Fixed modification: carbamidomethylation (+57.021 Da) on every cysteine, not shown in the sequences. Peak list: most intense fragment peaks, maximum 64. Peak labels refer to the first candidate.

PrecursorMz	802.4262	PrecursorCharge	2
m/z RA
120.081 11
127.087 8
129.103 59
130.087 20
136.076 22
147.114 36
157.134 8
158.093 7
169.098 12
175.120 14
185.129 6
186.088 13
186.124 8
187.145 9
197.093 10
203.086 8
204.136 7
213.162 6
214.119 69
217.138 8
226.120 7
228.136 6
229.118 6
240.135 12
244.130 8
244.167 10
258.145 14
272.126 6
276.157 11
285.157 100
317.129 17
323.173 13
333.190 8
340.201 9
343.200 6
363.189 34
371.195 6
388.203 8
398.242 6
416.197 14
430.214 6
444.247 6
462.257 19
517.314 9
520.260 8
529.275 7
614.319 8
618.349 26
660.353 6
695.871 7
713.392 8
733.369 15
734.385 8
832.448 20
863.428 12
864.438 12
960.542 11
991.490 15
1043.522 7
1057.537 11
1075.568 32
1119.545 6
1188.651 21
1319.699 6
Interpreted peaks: 285.157 = b3, 214.119 = b2, 129.103 = y1-18, 147.114 = y1, 363.189 = y3, 1075.568 = y10, 618.349 = y6, 1188.651 = y11, 130.087 = y1-17, 832.448 = y8, 462.257 = y4, 317.129 = NAM internal, 733.369 = y7, 258.145 = y2-18, 416.197 = b4, 186.088 = NA internal, 960.542 = y9, 276.157 = y2, 197.093 = b2-17, 186.124 = a2, 203.086 = AM internal, 244.130 = DK internal, 388.203 = a4, 529.275 = b5, 1043.522 = b10, 695.871 = y13^2, 158.093 = NA-28 internal, 272.126 = VN[Deamidated]G internal, 1319.699 = y12, 660.353 = y12^2, 343.200 = DKV internal, 371.195 = VN[Deamidated]GV internal, 444.247 = y4-18, 229.118 = ID internal, 430.214 = NAMI internal
Shortlist:
- VNAMIDKVN[Deamidated]GVVSEK: 99%
Modified residues: deamidation on N9 | Error: +5.7 ppm | Backbone bonds with an ion: 13 of 14 | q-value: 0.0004 | Source protein: Uncharacterized protein (KsCSTR_12520, Q1Q0G1) | Position in protein: 5-19 | Taxon: Kuenenia stuttgartiensis | Observed mass: 1602.838 Da | Stretches of unproven order: V1-N2

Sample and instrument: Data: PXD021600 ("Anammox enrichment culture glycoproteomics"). The study covers Candidatus Kuenenia stuttgartensis and Candidatus Brocadia sapporoensis. Recorded for this sample: material: enrichment culture biomass. Digest: trypsin. The instrument in this experiment was Q Exactive; ions were fragmented by HCD.